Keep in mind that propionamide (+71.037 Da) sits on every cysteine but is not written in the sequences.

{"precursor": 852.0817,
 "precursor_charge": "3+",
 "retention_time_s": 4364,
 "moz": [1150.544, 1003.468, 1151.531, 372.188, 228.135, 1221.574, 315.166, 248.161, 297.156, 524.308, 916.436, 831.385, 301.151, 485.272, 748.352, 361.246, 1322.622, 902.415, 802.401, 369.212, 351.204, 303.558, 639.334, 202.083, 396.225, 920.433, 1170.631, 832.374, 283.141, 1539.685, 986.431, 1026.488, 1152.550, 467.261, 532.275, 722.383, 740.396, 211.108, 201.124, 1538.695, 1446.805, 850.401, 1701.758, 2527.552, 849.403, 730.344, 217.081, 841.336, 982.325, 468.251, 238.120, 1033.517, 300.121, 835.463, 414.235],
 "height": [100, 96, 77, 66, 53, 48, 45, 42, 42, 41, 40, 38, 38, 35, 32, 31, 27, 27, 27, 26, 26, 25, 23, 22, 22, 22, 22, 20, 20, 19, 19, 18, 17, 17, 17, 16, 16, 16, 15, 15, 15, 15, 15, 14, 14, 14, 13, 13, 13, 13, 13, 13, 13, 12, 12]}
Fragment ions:
1150.544,y9
1003.468,y8
372.188,NSVA internal
228.135,b2
1221.574,y10
315.166,b3
248.161,y2
297.156,b3-H2O
524.308,y4
916.436,y7
301.151,NSV internal
485.272,b5
361.246,y3
1322.622,y11
802.401,y6
369.212,PGTI internal
202.083,NS internal
396.225,b4-H2O
283.141,NSV-H2O internal
1026.488,y18-H2O++
467.261,b5-H2O
532.275,PGTIY internal
722.383,b8-H2O
740.396,b8
211.108,b2-NH3
1538.695,y13
1701.758,y14
217.081,SE internal
468.251,b5-NH3
835.463,b9-H2O
414.235,b4
What it could be:
  INSVAPGTIYSETAFSNYDYLTK, probability 99%
Calculated monoisotopic mass: 2553.2275 Da
Precursor error: -1.7 ppm
Protein: Peroxisomal trans-2-enoyl-CoA reductase (PECR, A0AAA9TJG9)
Precursor neutral mass: 2553.223 Da
Residues whose order the peaks leave open: I1-N2, P6-T8, S11-E12, Y18-D19, T22-K23

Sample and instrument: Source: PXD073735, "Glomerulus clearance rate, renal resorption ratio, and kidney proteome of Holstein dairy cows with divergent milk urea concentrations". Derived from Bos taurus. Kidney cortex and medulla powder was lysed, separated by SDS-PAGE, and each lane cut into 10 slices for in-gel trypsin digestion. Peptides were run on EASY-nLC 1200 C18 nanoLC with a Q Exactive HF Orbitrap; slice data merged per animal. Proteolytic enzyme: trypsin. The measurements were made on Q Exactive HF.